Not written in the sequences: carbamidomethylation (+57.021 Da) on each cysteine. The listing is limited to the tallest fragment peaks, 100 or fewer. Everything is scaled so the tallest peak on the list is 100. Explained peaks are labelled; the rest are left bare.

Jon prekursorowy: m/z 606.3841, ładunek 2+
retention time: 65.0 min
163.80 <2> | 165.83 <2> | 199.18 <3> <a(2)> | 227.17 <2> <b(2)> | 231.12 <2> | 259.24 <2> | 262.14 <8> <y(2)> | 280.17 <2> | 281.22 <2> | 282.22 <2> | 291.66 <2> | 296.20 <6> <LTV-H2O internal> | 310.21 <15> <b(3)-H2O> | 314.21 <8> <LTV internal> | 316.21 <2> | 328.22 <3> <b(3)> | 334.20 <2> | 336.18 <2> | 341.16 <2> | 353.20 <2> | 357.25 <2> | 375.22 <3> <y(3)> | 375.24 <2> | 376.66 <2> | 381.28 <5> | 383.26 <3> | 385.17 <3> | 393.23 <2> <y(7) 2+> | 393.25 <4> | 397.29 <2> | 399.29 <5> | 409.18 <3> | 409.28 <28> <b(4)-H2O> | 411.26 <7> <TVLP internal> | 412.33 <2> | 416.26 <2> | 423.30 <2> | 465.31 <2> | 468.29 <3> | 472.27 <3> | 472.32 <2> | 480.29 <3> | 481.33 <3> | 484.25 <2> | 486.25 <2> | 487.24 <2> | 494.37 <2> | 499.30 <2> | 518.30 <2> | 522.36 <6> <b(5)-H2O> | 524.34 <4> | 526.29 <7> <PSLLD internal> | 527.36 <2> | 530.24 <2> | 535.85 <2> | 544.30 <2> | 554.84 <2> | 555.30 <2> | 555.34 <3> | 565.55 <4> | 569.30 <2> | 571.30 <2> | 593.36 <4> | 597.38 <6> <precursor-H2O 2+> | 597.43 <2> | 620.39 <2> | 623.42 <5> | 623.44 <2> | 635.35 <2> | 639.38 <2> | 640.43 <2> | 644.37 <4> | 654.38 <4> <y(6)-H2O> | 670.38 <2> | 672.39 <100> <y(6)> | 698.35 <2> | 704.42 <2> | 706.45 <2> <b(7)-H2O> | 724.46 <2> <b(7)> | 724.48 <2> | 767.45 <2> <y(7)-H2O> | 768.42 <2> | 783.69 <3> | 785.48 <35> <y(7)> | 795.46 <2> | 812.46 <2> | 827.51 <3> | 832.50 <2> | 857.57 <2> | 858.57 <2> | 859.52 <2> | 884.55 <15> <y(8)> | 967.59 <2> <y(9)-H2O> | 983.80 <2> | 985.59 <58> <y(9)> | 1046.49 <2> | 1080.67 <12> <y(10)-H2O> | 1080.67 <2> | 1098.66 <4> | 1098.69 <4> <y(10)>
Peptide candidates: {"LLTVLPSLLDK": 0.99}
Mods: none; Chemical formula: C57H102N12O16; Theoretical neutral mass: 1210.7537 Da; Precursor mass error: -0.0 ppm; Explained intensity: 66%; Cleavages seen: 8 of 10; Protein match: Coiled-coil alpha-helical rod protein 1 (CCHCR1, Q8TD31); Taxon: Homo sapiens; Precursor neutral mass: 1210.754 Da; Residues whose order the peaks leave open: P6-S7, D10-K11

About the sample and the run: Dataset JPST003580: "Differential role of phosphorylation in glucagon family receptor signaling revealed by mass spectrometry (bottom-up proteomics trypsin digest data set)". The biological material was derived from Homo sapiens. Digestion was done with trypsin.